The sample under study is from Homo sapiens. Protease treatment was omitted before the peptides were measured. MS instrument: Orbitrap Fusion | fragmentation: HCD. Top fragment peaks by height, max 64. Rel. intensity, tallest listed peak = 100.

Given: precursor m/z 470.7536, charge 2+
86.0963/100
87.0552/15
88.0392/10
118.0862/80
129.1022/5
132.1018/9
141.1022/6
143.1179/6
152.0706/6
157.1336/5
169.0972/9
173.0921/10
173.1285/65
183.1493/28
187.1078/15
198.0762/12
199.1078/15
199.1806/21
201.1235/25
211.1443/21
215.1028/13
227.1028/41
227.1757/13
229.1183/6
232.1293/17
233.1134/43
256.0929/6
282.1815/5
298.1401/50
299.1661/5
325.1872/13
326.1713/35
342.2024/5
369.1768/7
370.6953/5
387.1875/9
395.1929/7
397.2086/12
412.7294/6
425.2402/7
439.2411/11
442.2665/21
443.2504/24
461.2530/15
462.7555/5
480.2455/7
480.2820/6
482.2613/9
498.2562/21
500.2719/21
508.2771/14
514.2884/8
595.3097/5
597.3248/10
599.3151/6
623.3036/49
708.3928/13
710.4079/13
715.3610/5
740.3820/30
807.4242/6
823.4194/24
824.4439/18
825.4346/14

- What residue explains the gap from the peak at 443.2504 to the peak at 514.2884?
  The observed gap, 71.0380, agrees with the residue mass of alanine (A), 71.0371.

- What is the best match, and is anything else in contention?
  SLPEAPLDV
Confidence: 99%

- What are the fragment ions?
  86.10 immonium L/I; 118.09 y1; 173.13 a2; 298.14 PEA internal; 623.30 PEAPLD internal; 233.11 y2; 227.10 PE internal; 326.17 PLD internal; 740.38 y7; 183.15 LP-CO internal; 201.12 b2; 443.25 y4; 823.42 b8; 498.26 b5; 211.14 LP internal; 199.11 PE-CO internal; 508.28 PEAPL internal; 215.10 y2-H2O; 708.39 b7; 397.21 APLD internal; 88.04 immonium D; 169.10 AP internal; 514.29 y5; 395.19 PEAP internal; 425.24 y4-H2O; 480.25 b5-H2O; 229.12 LD internal; 141.10 AP-CO internal; 595.31 b6; 282.18 APL internal
Looks chimeric with: LLDSAPLNV [z=2] - 227.18 b2; 232.13 y2; 342.20 b3; 442.27 y4; 500.27 b5; 597.32 b6; 710.41 b7; 715.36 y7